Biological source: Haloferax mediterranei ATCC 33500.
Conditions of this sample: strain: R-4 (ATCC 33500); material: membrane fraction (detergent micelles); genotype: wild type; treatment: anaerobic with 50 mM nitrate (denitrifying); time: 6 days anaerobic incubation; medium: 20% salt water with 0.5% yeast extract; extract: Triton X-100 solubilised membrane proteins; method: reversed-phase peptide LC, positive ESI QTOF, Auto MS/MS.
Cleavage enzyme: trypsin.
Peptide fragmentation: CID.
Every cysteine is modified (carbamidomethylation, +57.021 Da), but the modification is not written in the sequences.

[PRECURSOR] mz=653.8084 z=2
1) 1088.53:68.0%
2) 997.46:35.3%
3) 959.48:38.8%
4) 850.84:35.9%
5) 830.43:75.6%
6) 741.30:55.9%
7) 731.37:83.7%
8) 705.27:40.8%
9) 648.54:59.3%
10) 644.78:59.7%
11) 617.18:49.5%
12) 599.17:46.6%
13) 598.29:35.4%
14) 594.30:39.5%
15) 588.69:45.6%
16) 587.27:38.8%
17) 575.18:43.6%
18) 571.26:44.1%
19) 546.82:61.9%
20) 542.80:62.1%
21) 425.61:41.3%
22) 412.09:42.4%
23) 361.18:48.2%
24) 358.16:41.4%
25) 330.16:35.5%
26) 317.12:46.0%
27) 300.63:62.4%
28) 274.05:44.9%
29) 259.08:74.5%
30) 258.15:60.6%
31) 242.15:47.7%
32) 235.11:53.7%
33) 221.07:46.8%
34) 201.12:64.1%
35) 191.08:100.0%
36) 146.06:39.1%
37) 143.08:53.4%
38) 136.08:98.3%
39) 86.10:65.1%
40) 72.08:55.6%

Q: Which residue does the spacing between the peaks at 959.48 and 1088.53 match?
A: Gap: 129.05 | Match: glutamate (E) | Residue mass: 129.04

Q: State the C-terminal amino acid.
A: The residue is arginine (R).

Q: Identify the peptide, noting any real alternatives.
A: SMEEVEQLADR [90%]

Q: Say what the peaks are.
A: {"191.08": "a2+", "731.37": "y6+", "830.43": "y7+", "1088.53": "y9+", "86.10": "imm(L/I)", "72.08": "imm(V)", "361.18": "y3+", "358.16": "internal EEV", "705.27": "b6+", "959.48": "y8+"}

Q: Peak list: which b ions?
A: b6.

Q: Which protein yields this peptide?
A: ABC transporter ATP-binding protein (abcA, I3R3B0), residues 186 to 196.

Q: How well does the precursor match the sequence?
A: Error in ppm: +11.6 (calculated m/z 653.8008).